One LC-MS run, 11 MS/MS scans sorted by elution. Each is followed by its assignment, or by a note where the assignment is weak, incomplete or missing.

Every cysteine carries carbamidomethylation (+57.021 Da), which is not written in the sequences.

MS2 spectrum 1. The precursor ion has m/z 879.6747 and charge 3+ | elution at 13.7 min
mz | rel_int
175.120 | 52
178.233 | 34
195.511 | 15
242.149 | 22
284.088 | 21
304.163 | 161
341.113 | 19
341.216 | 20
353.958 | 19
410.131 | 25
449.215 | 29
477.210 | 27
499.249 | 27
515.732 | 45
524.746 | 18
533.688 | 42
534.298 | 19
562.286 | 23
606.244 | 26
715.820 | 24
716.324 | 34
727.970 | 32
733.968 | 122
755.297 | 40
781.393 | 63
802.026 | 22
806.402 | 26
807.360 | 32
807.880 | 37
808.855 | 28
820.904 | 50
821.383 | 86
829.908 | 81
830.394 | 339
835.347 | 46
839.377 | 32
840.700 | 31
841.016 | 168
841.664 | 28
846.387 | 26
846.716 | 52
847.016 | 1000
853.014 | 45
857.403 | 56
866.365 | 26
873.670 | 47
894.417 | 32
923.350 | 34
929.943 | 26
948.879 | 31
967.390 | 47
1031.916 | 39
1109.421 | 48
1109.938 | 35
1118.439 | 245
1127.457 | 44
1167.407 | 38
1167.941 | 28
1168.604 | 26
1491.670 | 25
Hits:
#1 [Gln->pyro-Glu]-QLDHESDDADREDEERS[Phospho]QDER [good]
Chemical formula: C98H150N33O51P
Peaks accounted for:
y1 175.120
y2 304.163
b4 477.210
b5 606.244
b8 923.350
b10 1109.421
b13²⁺ 755.297
b19²⁺ 1167.407
y8-H3PO4²⁺ 515.732
y11-H3PO4²⁺ 715.820
y13-H3PO4²⁺ 808.855
y14-H3PO4²⁺ 866.365
y16-H3PO4²⁺ 967.390
y17-H3PO4²⁺ 1031.916
b19-H3PO4²⁺ 1118.439
a4 449.215
p-H3PO4³⁺ 847.016
p-H2O³⁺ 873.670
y11-H3PO4²⁺ M+1 716.324

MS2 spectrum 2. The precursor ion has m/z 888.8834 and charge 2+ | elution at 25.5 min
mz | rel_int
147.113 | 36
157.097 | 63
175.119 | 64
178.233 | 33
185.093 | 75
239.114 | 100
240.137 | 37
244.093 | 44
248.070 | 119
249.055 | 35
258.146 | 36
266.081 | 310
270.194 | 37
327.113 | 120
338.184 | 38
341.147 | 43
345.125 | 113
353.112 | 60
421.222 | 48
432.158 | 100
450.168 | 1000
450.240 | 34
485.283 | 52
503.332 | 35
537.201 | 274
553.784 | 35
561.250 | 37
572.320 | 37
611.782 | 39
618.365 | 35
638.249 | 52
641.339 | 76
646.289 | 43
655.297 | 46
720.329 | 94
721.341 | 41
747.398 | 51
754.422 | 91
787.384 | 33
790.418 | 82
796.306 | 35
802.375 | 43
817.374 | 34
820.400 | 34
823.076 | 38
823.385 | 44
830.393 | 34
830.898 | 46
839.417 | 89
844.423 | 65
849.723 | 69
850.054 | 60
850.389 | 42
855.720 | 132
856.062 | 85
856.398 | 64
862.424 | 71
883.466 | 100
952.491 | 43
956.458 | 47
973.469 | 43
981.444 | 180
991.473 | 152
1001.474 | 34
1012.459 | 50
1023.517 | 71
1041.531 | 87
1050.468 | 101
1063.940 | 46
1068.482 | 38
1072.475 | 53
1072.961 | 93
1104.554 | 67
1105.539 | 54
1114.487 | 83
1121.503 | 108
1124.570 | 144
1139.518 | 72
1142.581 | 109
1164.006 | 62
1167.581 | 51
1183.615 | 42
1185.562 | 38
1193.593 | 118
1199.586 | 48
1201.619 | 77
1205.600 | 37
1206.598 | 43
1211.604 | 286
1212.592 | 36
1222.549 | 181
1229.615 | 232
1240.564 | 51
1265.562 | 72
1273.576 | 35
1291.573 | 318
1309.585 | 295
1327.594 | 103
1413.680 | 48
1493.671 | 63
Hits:
#1 RLSQSS[Phospho]LESATSPSCS [good]
#2 RLSQS[Phospho]SLESATSPSCS [speculative]
Positional isomers that this scan does not fully resolve.
Chemical formula: C66H114N21O32PS
Peaks accounted for, assuming the first:
y2 266.081
y3 353.112
y4 450.168
y5 537.201
y6 638.249
b2 270.194
b4 485.283
b5 572.320
b8 981.444
b9 1068.482
b10 1139.518
b11 1240.564
b12 1327.594
y2-H2O 248.070
y4-H2O 432.158
b6-H3PO4 641.339
b7-H3PO4 754.422
b8-H3PO4 883.466
b9-H2O 1050.468
b10-H3PO4 1041.531
b10-H2O 1121.503
b10-H2O²⁺ 561.250
b11-H3PO4 1142.581
b11-H2O 1222.549
b11-H2O²⁺ 611.782
b12-H3PO4 1229.615
b12-H2O 1309.585
b12-H2O²⁺ 655.297
b14-H2O 1493.671
SP-CO internal 157.097
SP internal 185.093
PSC-H2O internal 327.113
PSC internal 345.125

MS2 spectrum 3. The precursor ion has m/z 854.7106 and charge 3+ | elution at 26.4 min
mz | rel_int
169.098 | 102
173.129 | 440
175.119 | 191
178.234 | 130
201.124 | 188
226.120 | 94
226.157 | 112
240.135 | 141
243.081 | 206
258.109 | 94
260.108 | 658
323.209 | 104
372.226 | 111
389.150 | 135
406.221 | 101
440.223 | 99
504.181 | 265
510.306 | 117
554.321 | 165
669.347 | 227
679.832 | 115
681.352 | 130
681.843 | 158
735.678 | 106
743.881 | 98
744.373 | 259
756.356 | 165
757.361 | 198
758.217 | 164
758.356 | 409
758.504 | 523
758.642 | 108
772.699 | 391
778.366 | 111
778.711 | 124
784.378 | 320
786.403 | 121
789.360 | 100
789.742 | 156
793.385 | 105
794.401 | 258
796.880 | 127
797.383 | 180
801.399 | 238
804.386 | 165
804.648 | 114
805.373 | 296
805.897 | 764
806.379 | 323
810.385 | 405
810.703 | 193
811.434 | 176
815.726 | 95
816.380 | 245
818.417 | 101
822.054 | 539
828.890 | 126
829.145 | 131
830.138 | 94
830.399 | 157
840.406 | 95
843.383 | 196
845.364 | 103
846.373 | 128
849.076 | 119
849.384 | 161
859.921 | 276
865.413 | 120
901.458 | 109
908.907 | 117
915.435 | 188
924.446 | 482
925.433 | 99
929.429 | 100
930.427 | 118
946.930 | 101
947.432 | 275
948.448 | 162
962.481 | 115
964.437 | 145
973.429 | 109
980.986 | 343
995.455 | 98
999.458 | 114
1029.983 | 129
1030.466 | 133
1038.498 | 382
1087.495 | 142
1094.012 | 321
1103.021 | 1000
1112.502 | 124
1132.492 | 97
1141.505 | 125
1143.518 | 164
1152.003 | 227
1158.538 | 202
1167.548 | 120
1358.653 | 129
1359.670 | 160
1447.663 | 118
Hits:
#1 MQEDIEMTKTQS[Phospho]IYDDKNHR [fair]
#2 MQEDIEMTKT[Phospho]QSIYDDKNHR [speculative]
Positional isomers that this scan does not fully resolve.
Peaks accounted for, assuming the first:
y1 175.119
y4 554.321
y5 669.347
y6 784.378
y7 947.432
y13²⁺ 843.383
y14²⁺ 908.907
y15²⁺ 973.429
y16²⁺ 1029.983
y17²⁺ 1087.495
y18²⁺ 1152.003
b2 260.108
b3 389.150
b4 504.181
y7-H2O 929.429
y11-H3PO4 1358.653
y11-H3PO4²⁺ 679.832
y12-H3PO4²⁺ 743.881
y13-H3PO4²⁺ 794.401
y14-H3PO4²⁺ 859.921
y15-H3PO4²⁺ 924.446
y15-H2O²⁺ 964.437
y16-H3PO4²⁺ 980.986
y17-H3PO4²⁺ 1038.498
y18-H3PO4²⁺ 1103.021
b2-NH3 243.081
p-H3PO4³⁺ 822.054
y7-H2O M+1 930.427

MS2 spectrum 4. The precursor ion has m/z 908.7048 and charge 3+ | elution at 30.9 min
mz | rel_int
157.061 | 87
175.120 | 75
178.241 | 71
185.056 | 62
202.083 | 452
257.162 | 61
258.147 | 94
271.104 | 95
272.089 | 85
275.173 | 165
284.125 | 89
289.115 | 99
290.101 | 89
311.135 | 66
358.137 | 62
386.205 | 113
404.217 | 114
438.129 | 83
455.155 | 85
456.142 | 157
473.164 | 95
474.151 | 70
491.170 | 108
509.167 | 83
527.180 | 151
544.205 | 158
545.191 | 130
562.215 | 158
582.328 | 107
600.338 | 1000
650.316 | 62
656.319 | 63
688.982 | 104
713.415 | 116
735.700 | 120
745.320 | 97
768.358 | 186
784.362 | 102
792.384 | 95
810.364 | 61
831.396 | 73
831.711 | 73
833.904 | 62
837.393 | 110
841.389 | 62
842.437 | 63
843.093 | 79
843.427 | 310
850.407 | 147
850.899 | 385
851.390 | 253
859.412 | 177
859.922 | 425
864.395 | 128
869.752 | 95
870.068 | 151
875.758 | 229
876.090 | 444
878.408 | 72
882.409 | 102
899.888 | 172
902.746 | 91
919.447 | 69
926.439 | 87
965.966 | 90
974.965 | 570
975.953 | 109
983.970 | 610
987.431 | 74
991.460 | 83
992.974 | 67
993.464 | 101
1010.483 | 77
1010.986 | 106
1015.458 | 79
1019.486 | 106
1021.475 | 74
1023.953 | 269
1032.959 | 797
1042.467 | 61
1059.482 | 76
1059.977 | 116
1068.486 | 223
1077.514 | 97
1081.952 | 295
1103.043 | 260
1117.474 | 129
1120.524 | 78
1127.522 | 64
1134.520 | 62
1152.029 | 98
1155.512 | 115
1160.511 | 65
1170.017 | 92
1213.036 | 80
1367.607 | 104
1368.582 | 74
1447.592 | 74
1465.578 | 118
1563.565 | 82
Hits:
#1 SNSSDAPGEESSS[Phospho]ET[Phospho]EKEIPVEQK [speculative]
#2 SNSSDAPGEESS[Phospho]S[Phospho]ETEKEIPVEQK [speculative]
#3 SNSSDAPGEES[Phospho]SS[Phospho]ETEKEIPVEQK [speculative]
#4 SNSSDAPGEES[Phospho]S[Phospho]SETEKEIPVEQK [speculative]
Positional isomers that this scan does not fully resolve.
Peaks accounted for, assuming the first:
y2 275.173
y3 404.217
y5 600.338
y6 713.415
y18²⁺ 1081.952
y19²⁺ 1117.474
b2 202.083
b3 289.115
b5 491.170
b6 562.215
y2-H2O 257.162
y2-NH3 258.147
y3-H2O 386.205
y5-H2O 582.328
y18-H3PO4²⁺ 1032.959
y19-H3PO4²⁺ 1068.486
y22-H3PO4²⁺ 1213.036
b2-NH3 185.056
b3-H2O 271.104
b3-NH3 272.089
b4-H2O 358.137
b5-H2O 473.164
b5-NH3 474.151
b6-H2O 544.205
b6-NH3 545.191
DAP internal 284.125
SSD internal 290.101

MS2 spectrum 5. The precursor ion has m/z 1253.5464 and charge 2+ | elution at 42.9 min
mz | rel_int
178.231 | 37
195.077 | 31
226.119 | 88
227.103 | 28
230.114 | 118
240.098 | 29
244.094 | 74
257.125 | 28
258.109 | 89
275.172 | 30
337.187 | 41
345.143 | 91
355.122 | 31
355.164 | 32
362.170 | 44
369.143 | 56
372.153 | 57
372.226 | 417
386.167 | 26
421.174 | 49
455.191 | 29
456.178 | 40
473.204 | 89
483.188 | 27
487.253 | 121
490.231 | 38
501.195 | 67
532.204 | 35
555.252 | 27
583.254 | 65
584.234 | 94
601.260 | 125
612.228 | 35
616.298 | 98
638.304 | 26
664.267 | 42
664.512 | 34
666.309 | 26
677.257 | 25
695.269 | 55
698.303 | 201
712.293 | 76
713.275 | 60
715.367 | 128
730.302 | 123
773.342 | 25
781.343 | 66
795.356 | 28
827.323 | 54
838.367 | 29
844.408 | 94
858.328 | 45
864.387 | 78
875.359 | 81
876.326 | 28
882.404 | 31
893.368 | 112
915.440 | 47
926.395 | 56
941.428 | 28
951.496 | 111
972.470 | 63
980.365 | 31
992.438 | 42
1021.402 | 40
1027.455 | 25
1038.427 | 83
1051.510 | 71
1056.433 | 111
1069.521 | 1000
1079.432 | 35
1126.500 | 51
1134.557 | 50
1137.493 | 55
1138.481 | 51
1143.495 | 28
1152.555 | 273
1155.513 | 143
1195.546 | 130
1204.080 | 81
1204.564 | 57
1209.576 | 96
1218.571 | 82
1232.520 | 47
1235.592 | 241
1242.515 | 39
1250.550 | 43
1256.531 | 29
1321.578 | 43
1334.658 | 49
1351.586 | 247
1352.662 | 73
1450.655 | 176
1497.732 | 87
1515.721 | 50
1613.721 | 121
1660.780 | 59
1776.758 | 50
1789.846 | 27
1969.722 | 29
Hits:
#1 TQDQQEYYVTT[Phospho]PGAEVEDPQK [firm]
Chemical formula: C104H157N26O44P
Peaks accounted for:
y2 275.172
y3 372.226
y4 487.253
y5 616.298
y6 715.367
y7 844.408
y8 915.440
y9 972.470
y10 1069.521
y12 1351.586
y13 1450.655
y14 1613.721
b2 230.114
b3 345.143
b4 473.204
b5 601.260
b6 730.302
b7 893.368
b8 1056.433
b9 1155.513
y10-H2O 1051.510
y11-H3PO4 1152.555
y11-H2O 1232.520
y13-H3PO4 1352.662
b4-H2O 455.191
b4-NH3 456.178
b5-H2O 583.254
b5-NH3 584.234
b6-H2O 712.293
b6-NH3 713.275
b7-H2O 875.359
b8-H2O 1038.427
b9-H2O 1137.493
b9-NH3 1138.481
p-H3PO4²⁺ 1204.564
PQ internal 226.119
QE-H2O internal 240.098
QD internal 244.094
QQ internal 257.125
QE internal 258.109
PGAE internal 355.164
QDQ internal 372.153
QQE internal 386.167
QEY internal 421.174
DQQE internal 501.195
EYYV internal 555.252

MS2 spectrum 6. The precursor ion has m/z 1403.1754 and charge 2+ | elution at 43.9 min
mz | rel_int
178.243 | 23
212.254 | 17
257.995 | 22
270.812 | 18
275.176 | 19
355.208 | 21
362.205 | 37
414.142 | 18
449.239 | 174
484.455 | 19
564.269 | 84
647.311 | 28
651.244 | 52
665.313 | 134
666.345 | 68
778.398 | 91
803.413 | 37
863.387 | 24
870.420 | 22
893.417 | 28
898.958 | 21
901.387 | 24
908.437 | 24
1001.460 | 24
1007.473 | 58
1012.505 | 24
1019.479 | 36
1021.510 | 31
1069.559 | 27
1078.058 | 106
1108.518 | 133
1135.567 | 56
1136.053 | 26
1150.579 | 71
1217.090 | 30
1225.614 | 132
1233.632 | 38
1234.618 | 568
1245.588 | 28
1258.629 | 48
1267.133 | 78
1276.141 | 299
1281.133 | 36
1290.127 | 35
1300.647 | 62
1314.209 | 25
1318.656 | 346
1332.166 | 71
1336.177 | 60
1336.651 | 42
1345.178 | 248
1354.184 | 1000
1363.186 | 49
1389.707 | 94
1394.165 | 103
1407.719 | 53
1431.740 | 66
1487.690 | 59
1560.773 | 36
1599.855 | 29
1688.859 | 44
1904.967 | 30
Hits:
#1 VGT[Phospho]PTDIHSEKELPITNDITDSSQK [good]
#2 VGTPT[Phospho]DIHSEKELPITNDITDSSQK [speculative]
Positional isomers that this scan does not fully resolve.
Chemical formula: C115H190N31O48P
Peaks accounted for, assuming the first:
y2 275.176
y3 362.205
y4 449.239
y5 564.269
y6 665.313
y7 778.398
y8 893.417
y9 1007.473
y10 1108.518
y12 1318.656
y13 1431.740
y14 1560.773
y17 1904.967
y18²⁺ 1021.510
y19²⁺ 1078.058
y20²⁺ 1135.567
y22²⁺ 1234.618
b6 651.244
b8 901.387
b13 1487.690
y12-H2O 1300.647
y18-H2O²⁺ 1012.505
y22-H2O²⁺ 1225.614
y23-H3PO4²⁺ 1276.141
b7-H3PO4 666.345
b8-H3PO4 803.413
b10-H3PO4 1019.479
b13-H3PO4 1389.707
b15-H3PO4 1599.855
b23-H3PO4²⁺ 1217.090
b24-H3PO4²⁺ 1281.133
p-H3PO4²⁺ 1354.184
p-H2O²⁺ 1394.165

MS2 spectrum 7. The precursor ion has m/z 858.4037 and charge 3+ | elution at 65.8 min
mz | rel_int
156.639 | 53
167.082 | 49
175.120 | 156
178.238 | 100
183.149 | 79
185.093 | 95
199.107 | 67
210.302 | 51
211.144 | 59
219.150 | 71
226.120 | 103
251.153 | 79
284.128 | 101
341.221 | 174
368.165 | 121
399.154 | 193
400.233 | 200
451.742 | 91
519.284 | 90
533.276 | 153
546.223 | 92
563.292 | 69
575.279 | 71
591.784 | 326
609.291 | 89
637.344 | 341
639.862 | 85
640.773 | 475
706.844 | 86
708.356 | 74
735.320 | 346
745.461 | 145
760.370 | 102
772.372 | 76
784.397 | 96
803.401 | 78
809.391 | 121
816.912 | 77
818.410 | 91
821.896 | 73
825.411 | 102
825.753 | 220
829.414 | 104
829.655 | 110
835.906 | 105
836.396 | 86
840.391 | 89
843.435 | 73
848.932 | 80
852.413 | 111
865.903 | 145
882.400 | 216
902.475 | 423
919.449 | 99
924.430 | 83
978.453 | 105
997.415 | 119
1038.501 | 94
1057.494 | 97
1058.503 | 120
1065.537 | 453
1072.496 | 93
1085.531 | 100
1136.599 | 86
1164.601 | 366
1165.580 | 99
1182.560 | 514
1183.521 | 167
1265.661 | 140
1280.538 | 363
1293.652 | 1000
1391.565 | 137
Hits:
#1 LIRDFQEYVEPGEDFPAS[Phospho]PQR [good]
Chemical formula: C112H166N29O39P
Peaks accounted for:
y1 175.120
y3 400.233
y6 735.320
y6²⁺ 368.165
y7 882.400
y8 997.415
y11 1280.538
y11²⁺ 640.773
b7 902.475
b7²⁺ 451.742
b8 1065.537
b8²⁺ 533.276
b9 1164.601
b10 1293.652
y6-H3PO4 637.344
y11-H3PO4 1182.560
y11-H3PO4²⁺ 591.784
y12-H2O 1391.565
b18-H3PO4²⁺ 1038.501
a10 1265.661
PQ internal 226.120
EPG internal 284.128
PGED internal 399.154
PGEDF internal 546.223

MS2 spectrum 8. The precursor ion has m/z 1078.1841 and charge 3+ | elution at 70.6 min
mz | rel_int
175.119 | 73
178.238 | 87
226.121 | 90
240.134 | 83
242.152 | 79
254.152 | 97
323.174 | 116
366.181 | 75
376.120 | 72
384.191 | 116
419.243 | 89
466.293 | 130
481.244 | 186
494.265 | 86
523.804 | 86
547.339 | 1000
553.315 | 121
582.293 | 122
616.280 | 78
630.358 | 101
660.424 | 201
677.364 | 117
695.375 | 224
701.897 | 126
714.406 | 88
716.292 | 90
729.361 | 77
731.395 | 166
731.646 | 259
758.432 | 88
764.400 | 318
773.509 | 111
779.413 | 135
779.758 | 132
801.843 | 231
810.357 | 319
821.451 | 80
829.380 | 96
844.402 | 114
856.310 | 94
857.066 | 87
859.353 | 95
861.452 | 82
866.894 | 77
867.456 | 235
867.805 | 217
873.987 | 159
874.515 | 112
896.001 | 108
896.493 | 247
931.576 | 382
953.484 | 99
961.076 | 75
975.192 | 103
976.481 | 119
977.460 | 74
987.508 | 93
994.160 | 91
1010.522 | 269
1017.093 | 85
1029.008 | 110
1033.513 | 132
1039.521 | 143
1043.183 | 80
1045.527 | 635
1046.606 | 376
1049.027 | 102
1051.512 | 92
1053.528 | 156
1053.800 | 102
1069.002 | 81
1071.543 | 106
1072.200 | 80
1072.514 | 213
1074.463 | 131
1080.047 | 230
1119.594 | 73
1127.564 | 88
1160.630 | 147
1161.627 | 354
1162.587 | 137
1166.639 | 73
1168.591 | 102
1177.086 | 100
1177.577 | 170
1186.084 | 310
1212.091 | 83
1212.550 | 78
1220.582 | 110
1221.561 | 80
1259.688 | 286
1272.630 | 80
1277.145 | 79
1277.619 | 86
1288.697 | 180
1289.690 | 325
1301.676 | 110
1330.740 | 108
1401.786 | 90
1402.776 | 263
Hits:
#1 MEDPGSVLSTACGT[Phospho]PGYVAPEVLAQKPYSK [tentative]
#2 MEDPGSVLS[Phospho]TACGTPGYVAPEVLAQKPYSK [speculative]
#3 MEDPGS[Phospho]VLSTACGTPGYVAPEVLAQKPYSK [speculative]
#4 MEDPGSVLST[Phospho]ACGTPGYVAPEVLAQKPYSK [speculative]
Positional isomers that this scan does not fully resolve.
Peaks accounted for, assuming the first:
y4 494.265
y7 821.451
y11 1259.688
y11²⁺ 630.358
y12 1330.740
y16²⁺ 873.987
b3 376.120
b7 716.292
b8 829.380
p-H3PO4³⁺ 1045.527
p-NH3³⁺ 1072.514

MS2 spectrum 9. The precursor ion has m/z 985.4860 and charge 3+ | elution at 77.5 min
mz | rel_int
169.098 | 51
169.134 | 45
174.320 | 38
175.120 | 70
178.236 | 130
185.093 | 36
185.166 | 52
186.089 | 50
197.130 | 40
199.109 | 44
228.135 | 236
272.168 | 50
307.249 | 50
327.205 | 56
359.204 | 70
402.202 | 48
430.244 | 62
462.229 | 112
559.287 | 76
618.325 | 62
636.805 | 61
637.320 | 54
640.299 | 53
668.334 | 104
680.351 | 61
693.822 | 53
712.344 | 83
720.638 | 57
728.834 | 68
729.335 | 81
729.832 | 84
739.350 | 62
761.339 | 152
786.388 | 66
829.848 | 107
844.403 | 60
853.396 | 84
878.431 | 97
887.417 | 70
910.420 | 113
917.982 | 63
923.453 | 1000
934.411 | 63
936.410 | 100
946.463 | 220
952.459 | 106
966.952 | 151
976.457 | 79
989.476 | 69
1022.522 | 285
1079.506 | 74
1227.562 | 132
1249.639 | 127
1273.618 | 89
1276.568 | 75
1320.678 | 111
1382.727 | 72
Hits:
#1 VQVDGSIGRS[Phospho]PTDEIANLVPSVQYSDK [tentative]
#2 VQVDGS[Phospho]IGRSPTDEIANLVPSVQYSDK [speculative]
Positional isomers that this scan does not fully resolve.
Peaks accounted for, assuming the first:
y5 640.299
y8 923.453
y8²⁺ 462.229
y9 1022.522
y11 1249.639
y12 1320.678
y26³⁺ 952.459
b2 228.135
b3 327.205
b10 1079.506
b14²⁺ 761.339
b16²⁺ 853.396
b17²⁺ 910.420
b18²⁺ 966.952
b14-H3PO4²⁺ 712.344
b16-H2O²⁺ 844.403
b18-H3PO4²⁺ 917.982
VP-CO internal 169.134
PS internal 185.093
AN internal 186.089
VP internal 197.130
PT internal 199.109

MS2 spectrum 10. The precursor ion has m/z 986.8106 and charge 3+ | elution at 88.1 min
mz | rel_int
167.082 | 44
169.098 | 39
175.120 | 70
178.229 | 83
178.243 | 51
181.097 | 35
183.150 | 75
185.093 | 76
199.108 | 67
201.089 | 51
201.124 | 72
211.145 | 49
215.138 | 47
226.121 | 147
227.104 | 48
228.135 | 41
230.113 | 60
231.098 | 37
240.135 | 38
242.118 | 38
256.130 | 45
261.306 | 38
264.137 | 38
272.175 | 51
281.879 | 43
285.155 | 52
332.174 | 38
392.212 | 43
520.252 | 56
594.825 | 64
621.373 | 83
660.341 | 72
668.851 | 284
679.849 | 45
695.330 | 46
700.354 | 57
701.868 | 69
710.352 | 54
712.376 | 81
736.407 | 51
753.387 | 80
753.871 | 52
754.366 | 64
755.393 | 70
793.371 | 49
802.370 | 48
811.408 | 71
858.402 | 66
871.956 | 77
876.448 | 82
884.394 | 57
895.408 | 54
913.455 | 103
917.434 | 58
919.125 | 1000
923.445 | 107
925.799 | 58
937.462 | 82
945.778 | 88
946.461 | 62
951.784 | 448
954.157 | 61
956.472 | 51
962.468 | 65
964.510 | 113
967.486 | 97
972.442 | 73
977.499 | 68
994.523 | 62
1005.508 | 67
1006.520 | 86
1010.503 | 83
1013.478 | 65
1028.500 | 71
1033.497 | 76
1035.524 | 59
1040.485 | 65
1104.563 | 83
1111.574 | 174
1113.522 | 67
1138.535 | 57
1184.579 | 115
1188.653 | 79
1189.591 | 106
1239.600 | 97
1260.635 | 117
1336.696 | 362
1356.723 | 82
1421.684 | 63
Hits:
#1 LSAS[Phospho]PPGHPTPIDGGASPQFDLDVFISR [good]
Chemical formula: C129H197N34O44P
Peaks accounted for:
y1 175.120
y5 621.373
y6 736.407
y8 964.510
y9 1111.574
y11 1336.696
y11²⁺ 668.851
y12²⁺ 712.376
y18²⁺ 967.486
y24²⁺ 1260.635
b2 201.124
y11-NH3²⁺ 660.341
b18-H3PO4²⁺ 811.408
p-H3PO4³⁺ 954.157
ASP internal 256.130

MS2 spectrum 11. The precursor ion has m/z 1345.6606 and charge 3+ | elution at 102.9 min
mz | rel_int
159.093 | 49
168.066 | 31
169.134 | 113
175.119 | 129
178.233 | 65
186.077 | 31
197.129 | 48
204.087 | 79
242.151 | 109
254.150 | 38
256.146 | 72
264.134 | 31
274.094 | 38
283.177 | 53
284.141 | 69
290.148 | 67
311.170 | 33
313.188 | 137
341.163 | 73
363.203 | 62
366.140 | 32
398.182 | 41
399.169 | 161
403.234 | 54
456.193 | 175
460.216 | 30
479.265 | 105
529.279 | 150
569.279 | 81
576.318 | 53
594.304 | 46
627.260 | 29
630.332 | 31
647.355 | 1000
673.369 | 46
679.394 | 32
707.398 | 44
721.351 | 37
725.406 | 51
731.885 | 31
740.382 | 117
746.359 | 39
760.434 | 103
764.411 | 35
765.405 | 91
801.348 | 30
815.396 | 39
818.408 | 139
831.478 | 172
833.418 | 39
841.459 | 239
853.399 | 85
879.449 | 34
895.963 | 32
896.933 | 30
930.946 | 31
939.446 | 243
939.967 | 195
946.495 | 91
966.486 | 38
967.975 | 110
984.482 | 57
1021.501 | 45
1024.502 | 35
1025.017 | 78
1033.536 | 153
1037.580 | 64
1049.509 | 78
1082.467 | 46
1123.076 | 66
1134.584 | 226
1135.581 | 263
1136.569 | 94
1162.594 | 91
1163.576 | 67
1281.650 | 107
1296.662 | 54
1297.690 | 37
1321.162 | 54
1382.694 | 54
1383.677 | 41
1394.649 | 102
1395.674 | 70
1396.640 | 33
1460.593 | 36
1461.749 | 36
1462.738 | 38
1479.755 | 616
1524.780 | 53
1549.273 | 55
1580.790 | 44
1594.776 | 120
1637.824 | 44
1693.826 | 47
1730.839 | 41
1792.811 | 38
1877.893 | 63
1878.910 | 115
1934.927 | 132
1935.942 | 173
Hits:
#1 LQAPS[Phospho]PPPAPVGSDPWGGPVLGPWDPTFTSDALPFLDR [firm]
Chemical formula: C185H269N44O56P
Peaks accounted for:
y1 175.119
y2 290.148
y3 403.234
y5 647.355
y6 760.434
y7 831.478
y8 946.495
y9 1033.536
y10 1134.584
y11 1281.650
y12 1382.694
y13 1479.755
y13²⁺ 740.382
y14 1594.776
y16 1877.893
y17 1934.927
y17²⁺ 967.975
y18²⁺ 1024.502
y24²⁺ 1321.162
b2 242.151
b3 313.188
b9 939.446
b14 1394.649
y5-NH3 630.332
y13-H2O 1461.749
y13-NH3 1462.738
y16-NH3²⁺ 930.946
b5-H3PO4 479.265
b6-H3PO4 576.318
b7-H3PO4 673.369
b9-H3PO4 841.459
b11-H3PO4 1037.580
b14-H3PO4 1296.662
b18-H3PO4 1693.826
PV-CO internal 169.134
PV internal 197.129
PVG internal 254.150
PW-CO internal 256.146
PW internal 284.141
GGPV internal 311.170
PWG internal 341.163
PPPA internal 363.203
PWGG internal 398.182
DPW internal 399.169
DPWG internal 456.193
PWGGPV internal 594.304
PS[Phospho]PPPA internal 627.260
imm(W) 159.093
y10 M+1 1135.581
y16 M+1 1878.910
y17 M+1 1935.942

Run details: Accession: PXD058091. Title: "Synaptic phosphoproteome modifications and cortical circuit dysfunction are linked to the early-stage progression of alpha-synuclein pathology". The material is from Mus musculus. Mice were injected in the cortex or striatum with mouse alpha-synuclein preformed fibrils (PFFs) or monomeric alpha-synuclein as control to model early synucleinopathy. Phosphoproteomics of sensorimotor cortex homogenates 3 months post-injection compares PFF- versus monomer-injected animals for each injection site. Recorded for this sample: strain: C57; material: sensorimotor cortex homogenate; treatment: alpha-synuclein preformed fibrils; time: 3 months post-injection; extract: phosphopeptide enrichment (PolyMAC). Protease for the digest: trypsin. These are HCD spectra acquired on Orbitrap Fusion Lumos.